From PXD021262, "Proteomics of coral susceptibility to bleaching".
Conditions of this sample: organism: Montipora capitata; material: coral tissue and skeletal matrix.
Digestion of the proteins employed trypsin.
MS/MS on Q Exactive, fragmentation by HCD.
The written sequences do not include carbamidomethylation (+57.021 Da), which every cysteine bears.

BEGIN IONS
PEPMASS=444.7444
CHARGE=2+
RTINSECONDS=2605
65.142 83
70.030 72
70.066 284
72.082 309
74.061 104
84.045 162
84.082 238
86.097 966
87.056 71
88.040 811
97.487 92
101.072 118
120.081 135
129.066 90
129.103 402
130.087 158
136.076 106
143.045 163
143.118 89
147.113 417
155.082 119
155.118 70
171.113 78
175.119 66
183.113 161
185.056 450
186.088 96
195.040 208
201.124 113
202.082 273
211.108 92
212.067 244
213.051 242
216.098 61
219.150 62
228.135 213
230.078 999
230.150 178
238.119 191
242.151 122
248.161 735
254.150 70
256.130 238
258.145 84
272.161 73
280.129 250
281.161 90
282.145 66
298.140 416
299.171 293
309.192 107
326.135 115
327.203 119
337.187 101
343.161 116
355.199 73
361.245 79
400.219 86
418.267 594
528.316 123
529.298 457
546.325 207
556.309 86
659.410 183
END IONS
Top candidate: DNIQGITK
Conf.: strong
Elemental formula: C37H65N11O14
Theoretical neutral mass: 887.4712 Da
Bonds covered: 6 of 7
Order not fixed by the main ion series: D1-N2
Ion assignments: y1 147.113; y2 248.161; y3 361.245; y4 418.267; y5 546.325; y6 659.410; b2 230.078; b3 343.161; y1-H2O 129.103; y1-NH3 130.087; y2-H2O 230.150; y4-NH3(2+) 201.124; y5-H2O 528.316; y5-NH3 529.298; b2-H2O 212.067; b2-NH3 213.051; b3-NH3 326.135; a1 88.040; a2 202.082; internal-GI-CO 143.118; internal-GI 171.113; internal-QG 186.088; internal-NI 228.135; internal-IQ 242.151; internal-GIT-H2O 254.150; internal-GIT 272.161; internal-IQG 299.171; internal-QGIT 400.219; immonium T 74.061; immonium Q-NH3 84.045; immonium K-NH3 84.082; immonium L/I 86.097; immonium N 87.056; immonium Q 101.072